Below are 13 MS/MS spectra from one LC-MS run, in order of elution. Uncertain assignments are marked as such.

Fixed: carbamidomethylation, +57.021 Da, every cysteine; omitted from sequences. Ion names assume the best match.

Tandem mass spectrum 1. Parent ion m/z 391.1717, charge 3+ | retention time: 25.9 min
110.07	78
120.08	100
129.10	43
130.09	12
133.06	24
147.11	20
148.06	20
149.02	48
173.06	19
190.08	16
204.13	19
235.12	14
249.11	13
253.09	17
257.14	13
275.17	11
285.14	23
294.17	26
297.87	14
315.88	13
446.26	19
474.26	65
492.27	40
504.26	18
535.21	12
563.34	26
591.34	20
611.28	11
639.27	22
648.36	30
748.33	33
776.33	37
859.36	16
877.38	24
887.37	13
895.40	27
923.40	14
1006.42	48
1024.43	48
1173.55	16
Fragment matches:
- 120.08: immonium F
- 110.07: immonium H
- 285.14: b2
- 148.06: y1
- 923.40: b7
- 249.11: y2
- 887.37: y7
- 257.14: a2
Candidate: FHDKEEHTE
Estimated confidence: fairly confident

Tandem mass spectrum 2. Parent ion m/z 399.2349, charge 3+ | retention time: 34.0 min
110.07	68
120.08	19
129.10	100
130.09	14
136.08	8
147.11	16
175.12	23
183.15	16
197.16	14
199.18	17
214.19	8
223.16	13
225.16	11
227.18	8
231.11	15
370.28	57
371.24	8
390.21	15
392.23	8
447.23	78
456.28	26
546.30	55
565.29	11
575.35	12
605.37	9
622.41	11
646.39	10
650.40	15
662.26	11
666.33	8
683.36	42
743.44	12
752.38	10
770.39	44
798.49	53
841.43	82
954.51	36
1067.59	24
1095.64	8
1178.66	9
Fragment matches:
- 841.43: y8
- 447.23: y4
- 110.07: immonium H
- 546.30: y5
- 770.39: y7
- 683.36: y6
- 954.51: y9
- 1067.59: y10
- 175.12: y1
- 199.18: internal LI-CO
- 390.21: y3
- 650.40: b6
- 622.41: a6
- 225.16: b2-NH3
- 752.38: y7-H2O
- 214.19: a2
- 666.33: y6-NH3
- 227.18: internal LI
Candidate: KLIASHVGTNR
Estimated confidence: confident

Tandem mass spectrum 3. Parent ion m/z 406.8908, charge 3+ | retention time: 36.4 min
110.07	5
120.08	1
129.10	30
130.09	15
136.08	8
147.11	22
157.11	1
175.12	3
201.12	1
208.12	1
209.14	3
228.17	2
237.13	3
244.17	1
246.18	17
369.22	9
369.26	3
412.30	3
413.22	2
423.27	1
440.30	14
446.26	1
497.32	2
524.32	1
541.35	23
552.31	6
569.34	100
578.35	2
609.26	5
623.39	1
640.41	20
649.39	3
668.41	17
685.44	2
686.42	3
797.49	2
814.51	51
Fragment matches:
- 369.22: y3
- 110.07: immonium H
- 609.26: b5
- 175.12: y1
- 237.13: b2
- 209.14: a2
- 497.32: y4
- 157.11: y1-H2O
Candidate: HVQEDIKPPR
Estimated confidence: fairly confident

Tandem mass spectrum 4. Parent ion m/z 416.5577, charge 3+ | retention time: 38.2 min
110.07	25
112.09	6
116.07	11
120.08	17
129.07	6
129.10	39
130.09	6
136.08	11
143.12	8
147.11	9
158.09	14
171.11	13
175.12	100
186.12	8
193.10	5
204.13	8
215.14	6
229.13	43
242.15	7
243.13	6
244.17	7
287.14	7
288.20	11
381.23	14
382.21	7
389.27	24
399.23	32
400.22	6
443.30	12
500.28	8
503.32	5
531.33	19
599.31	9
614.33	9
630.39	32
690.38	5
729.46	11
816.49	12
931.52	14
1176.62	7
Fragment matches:
- 129.10: y1-H2O
- 630.39: y5
- 531.33: y4
- 931.52: y8
- 816.49: y7
- 729.46: y6
- 147.11: y1
- 1176.62: y11
- 112.09: immonium R-NH3
- 130.09: y1-NH3
- 129.07: b2
Candidate: AGSTDSVVIRDK
Estimated confidence: confident

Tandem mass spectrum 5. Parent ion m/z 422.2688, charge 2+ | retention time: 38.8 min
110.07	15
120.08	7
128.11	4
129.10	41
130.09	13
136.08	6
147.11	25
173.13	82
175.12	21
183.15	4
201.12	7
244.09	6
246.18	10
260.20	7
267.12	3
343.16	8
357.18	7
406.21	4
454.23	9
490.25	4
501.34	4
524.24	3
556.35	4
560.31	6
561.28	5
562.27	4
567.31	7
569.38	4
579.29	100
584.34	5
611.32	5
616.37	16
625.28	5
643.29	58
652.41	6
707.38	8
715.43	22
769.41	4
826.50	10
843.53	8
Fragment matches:
- 129.10: y1-H2O
- 147.11: y1
- 715.43: y6
- 616.37: y5
- 130.09: y1-NH3
- 454.23: b4-NH3
- 843.53: precursor
- 260.20: y2
- 567.31: b5-NH3
- 584.34: b5
- 556.35: a5
Candidate: KVQDIIK
Estimated confidence: confident

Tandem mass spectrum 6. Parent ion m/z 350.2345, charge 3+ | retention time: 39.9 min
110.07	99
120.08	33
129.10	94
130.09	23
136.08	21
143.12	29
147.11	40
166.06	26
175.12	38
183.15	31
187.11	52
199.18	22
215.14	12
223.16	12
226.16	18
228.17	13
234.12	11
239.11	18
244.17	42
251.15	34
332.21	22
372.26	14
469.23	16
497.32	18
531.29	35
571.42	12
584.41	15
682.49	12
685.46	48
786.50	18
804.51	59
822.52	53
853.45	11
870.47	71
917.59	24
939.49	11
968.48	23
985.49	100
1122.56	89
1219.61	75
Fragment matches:
- 110.07: immonium H
- 129.10: y1-H2O
- 804.51: y7-H2O
- 822.52: y7
- 685.46: y6
- 244.17: y2
- 147.11: y1
- 917.59: y8-H2O
- 130.09: y1-NH3
- 199.18: a2
- 226.16: y2-H2O
- 584.41: y5
- 372.26: y3
Candidate: LIHTLVKPK
Estimated confidence: confident

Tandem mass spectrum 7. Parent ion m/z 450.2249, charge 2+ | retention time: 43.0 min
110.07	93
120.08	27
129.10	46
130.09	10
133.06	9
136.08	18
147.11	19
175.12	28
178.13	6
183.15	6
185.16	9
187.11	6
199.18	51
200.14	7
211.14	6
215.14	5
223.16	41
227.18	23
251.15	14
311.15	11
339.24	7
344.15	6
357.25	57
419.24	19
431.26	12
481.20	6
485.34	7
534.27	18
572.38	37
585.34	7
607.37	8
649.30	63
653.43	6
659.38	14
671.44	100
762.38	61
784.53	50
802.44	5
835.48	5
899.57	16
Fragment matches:
- 110.07: immonium H
- 649.30: y5
- 762.38: y6
- 223.16: a2
- 175.12: y1
- 419.24: y3
- 534.27: y4
- 251.15: b2
- 344.15: internal IDD
- 481.20: b4
Candidate: HIDDIMR
Estimated confidence: confident

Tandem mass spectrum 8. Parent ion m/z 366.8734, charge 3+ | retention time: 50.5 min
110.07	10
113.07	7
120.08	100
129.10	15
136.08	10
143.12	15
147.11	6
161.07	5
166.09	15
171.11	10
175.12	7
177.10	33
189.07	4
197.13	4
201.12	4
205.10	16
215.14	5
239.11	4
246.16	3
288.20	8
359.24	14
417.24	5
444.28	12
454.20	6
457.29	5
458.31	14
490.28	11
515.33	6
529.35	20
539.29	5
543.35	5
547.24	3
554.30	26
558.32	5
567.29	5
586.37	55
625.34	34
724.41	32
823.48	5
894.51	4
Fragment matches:
- 120.08: immonium F
- 625.34: y5
- 177.10: a2
- 724.41: y6
- 554.30: y4
- 205.10: b2
- 143.12: internal AV-CO
- 110.07: immonium H
- 171.11: internal AV
- 288.20: y2
- 175.12: y1
- 417.24: y3
- 823.48: y7
- 894.51: y8
Candidate: GFAVVAHEIR
Estimated confidence: confident

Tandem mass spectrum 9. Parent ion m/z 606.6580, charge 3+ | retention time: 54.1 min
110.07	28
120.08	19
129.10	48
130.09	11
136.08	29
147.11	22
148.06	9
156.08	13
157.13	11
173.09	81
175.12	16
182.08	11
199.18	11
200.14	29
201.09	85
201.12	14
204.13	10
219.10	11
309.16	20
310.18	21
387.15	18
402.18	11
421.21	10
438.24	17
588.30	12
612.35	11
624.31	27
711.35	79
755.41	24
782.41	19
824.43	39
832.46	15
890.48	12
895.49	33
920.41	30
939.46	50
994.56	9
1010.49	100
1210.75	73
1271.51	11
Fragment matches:
- 129.10: y1-H2O
- 200.14: a2
- 147.11: y1
- 782.41: b7-H2O
- 832.46: y9
- 130.09: y1-NH3
- 204.13: y2
Candidate: NITDKLDSVGNTTAAIGK
Estimated confidence: tentative
Probable co-eluting peptide: AEADISWQYK (2+, m/z 605.79): b2 201.09, y2 310.18, b4 387.15, y3 438.24, y4 624.31, y5 711.35, y6 824.43, y7 939.46, y8 1010.49

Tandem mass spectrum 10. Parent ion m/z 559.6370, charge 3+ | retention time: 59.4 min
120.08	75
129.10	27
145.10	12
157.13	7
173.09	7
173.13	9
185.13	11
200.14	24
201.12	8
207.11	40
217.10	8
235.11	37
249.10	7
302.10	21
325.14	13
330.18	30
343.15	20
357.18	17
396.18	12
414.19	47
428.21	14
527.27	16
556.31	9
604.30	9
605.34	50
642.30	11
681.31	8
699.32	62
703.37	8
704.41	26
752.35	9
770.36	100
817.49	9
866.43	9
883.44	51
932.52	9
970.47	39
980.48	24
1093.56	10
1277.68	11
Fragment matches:
- 980.48: y8
- 145.10: a2
- 1277.68: y11
- 1093.56: y9
- 604.30: y5
- 866.43: y7
- 703.37: y6
- 173.09: b2
Candidate: TANIALINYVDGEKR
Estimated confidence: fairly confident
Probable co-eluting peptide: DADLVGYPLR (2+, m/z 559.80): b3 302.10, y5 605.34, y6 704.41, y7 817.49, y8 932.52

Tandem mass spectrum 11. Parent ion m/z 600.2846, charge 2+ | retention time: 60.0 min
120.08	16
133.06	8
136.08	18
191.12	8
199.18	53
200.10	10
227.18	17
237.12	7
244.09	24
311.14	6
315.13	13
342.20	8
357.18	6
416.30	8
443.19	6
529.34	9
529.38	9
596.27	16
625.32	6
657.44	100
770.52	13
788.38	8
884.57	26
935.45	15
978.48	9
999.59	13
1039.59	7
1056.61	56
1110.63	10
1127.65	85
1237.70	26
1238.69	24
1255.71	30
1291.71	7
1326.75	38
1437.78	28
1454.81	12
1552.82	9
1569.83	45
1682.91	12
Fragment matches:
- 136.08: immonium Y
- 120.08: immonium F
- 935.45: y7
- 788.38: y6
- 237.12: a2
- 625.32: y5
Candidate: YTFYSDYLK
Estimated confidence: fairly confident

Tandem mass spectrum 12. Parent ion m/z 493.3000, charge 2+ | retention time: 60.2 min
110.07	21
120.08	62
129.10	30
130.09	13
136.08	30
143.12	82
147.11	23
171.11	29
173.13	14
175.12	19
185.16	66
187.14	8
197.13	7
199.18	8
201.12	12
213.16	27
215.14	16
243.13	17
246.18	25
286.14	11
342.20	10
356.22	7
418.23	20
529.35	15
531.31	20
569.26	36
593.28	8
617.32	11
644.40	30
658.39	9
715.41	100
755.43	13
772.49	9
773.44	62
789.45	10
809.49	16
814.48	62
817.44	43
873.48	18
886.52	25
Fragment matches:
- 185.16: a2
- 773.44: y7
- 129.10: y1-H2O
- 644.40: y6
- 213.16: b2
- 246.18: y2
- 886.52: y8
- 147.11: y1
- 531.31: y5
- 418.23: y4
- 755.43: y7-H2O
- 130.09: y1-NH3
- 286.14: internal IGD
- 342.20: b3
- 356.22: internal LEL
Candidate: VLELIGDVK
Estimated confidence: confident

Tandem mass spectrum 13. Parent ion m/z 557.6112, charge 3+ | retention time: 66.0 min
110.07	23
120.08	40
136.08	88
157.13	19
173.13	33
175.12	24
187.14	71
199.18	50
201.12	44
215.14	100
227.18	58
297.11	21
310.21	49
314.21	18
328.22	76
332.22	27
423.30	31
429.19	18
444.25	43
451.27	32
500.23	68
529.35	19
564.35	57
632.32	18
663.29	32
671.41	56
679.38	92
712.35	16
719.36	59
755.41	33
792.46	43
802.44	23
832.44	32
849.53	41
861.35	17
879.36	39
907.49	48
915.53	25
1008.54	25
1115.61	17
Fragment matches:
- 679.38: y5
- 136.08: immonium Y
- 500.23: b5
- 564.35: y4
- 907.49: y7
- 792.46: y6
- 120.08: immonium F
- 879.36: b8
- 451.27: y3
- 663.29: b6
- 1008.54: y8
- 175.12: y1
- 110.07: immonium H
- 429.19: b4
- 861.35: b8-H2O
Candidate: HSGFAYTDLDLYLR
Estimated confidence: confident

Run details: Protease for the digest: trypsin. Instrument used: Orbitrap Exploris 480.